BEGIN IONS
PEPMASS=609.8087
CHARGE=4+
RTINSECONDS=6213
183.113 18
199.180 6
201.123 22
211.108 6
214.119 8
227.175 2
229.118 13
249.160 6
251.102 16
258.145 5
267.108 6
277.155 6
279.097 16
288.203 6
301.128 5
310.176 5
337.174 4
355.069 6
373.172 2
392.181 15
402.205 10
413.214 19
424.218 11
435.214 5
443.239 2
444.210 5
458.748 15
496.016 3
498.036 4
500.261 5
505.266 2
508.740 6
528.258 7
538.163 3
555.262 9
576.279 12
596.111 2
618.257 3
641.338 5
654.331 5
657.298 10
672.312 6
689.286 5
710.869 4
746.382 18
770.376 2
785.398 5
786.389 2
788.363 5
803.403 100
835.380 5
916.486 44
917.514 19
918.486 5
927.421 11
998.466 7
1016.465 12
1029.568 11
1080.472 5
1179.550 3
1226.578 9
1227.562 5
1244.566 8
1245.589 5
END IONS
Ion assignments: 199.180 = LI-CO internal, 201.123 = a2, 211.108 = b2-H2O, 214.119 = VN internal, 227.175 = LI internal, 229.118 = b2, 249.160 = YL-CO internal, 251.102 = DY-CO internal, 258.145 = y2-H2O, 267.108 = HE internal, 277.155 = YL internal, 279.097 = DY internal, 301.128 = YH internal, 310.176 = b3-H2O, 373.172 = KED internal, 392.181 = LDY internal, 402.205 = y7^2, 413.214 = y3, 424.218 = b4-H2O, 444.210 = KEDA internal, 458.748 = y8^2, 505.266 = LDYL internal, 508.740 = b9^2, 555.262 = b5-H2O, 576.279 = y4, 654.331 = y11^2, 710.869 = y12^2, 746.382 = y6, 785.398 = y7-H2O, 786.389 = y7-NH3, 803.403 = y7, 916.486 = y8, 927.421 = b8-H2O, 998.466 = b9-H2O, 1016.465 = b9, 1029.568 = y9, 1226.578 = b11-H2O, 1227.562 = b11-NH3, 1244.566 = b11
Shortlist:
#1 EVVNMKEDALDYLIGGLYHEK (0.99)
Modified residues: none
Monoisotopic mass: 2435.2043 Da
Mass error: +0.6 ppm
Explained intensity: 77%
Bonds covered: 10 of 20
Residues the ladder does not order: E1-V2, V3-A9, G16-L17, H19-K21

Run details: Sample species: Homo sapiens. The sample: method: label-free. Enzyme used for proteolysis: trypsin. Which fragmentation method? HCD.